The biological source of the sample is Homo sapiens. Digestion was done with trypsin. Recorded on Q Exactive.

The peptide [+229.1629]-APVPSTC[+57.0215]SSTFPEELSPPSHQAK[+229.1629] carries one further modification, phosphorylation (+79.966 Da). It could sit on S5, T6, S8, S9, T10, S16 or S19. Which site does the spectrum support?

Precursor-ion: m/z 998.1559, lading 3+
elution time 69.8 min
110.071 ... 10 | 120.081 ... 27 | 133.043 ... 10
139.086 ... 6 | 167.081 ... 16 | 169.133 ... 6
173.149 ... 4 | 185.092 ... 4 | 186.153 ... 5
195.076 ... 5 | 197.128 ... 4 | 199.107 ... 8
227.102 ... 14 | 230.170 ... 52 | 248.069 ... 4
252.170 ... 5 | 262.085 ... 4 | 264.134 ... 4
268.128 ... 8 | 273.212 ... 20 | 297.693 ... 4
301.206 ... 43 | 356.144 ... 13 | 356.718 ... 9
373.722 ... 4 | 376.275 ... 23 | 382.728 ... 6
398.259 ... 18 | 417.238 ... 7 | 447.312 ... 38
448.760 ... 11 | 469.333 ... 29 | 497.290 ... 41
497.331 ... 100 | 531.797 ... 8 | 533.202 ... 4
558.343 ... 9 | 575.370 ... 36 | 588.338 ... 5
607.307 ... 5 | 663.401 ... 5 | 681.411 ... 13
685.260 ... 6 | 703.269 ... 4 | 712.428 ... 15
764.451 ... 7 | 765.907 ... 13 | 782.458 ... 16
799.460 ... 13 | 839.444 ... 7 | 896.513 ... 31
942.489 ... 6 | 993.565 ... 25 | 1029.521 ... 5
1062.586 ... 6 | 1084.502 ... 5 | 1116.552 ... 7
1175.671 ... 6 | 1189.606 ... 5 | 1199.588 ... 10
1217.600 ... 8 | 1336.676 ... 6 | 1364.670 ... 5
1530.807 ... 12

Answer: S16 ([+229.1629]-APVPSTC[+57.0215]SSTFPEELS[+79.9663]PPSHQAK[+229.1629]). Putting the modification on S16 matches y7²⁺ at 497.290, y6 at 896.513 and y7 at 993.565; putting it on S19 does not. Judged by b10 at 1217.600 and b11 at 1364.670, the fit is to S16 and not to T10. S16 accounts for b9 at 1116.552, b10 at 1217.600 and b11 at 1364.670, which S9 cannot do.

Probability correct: 0.99
Fragment annotation: y1 = 376.275 | y2 = 447.312 | y3 = 575.370 | y4 = 712.428 | y4²⁺ = 356.718 | y5 = 799.460 | y6 = 896.513 | y6²⁺ = 448.760 | y7 = 993.565 | y7²⁺ = 497.290 | b1 = 301.206 | b2 = 398.259 | b3 = 497.331 | b5 = 681.411 | b6 = 782.458 | b7 = 942.489 | b8 = 1029.521 | b9 = 1116.552 | b10 = 1217.600 | b11 = 1364.670 | y3-NH3 = 558.343 | y8-H3PO4 = 1062.586 | y8-H3PO4²⁺ = 531.797 | y9-H3PO4 = 1175.671 | y9-H3PO4²⁺ = 588.338 | y12-H3PO4 = 1530.807 | y12-H3PO4²⁺ = 765.907 | y13-H3PO4²⁺ = 839.444 | b5-H2O = 663.401 | b6-H2O = 764.451 | b10-H2O = 1199.588 | a1 = 273.212 | a3 = 469.333 | a10 = 1189.606 | a11 = 1336.676 | int PS-H2O = 167.081 | int PV-CO = 169.133 | int PS = 185.092 | int PV = 197.128 | int PE-CO = 199.107 | int PE = 227.102 | int C[+57.0215]S = 248.069 | int TC[+57.0215] = 262.085 | int PEE = 356.144 | int PSTC[+57.0215]S = 533.202 | Imm-H = 110.071 | Imm-F = 120.081 | Imm-C(cam) = 133.043 | whole tag = 230.170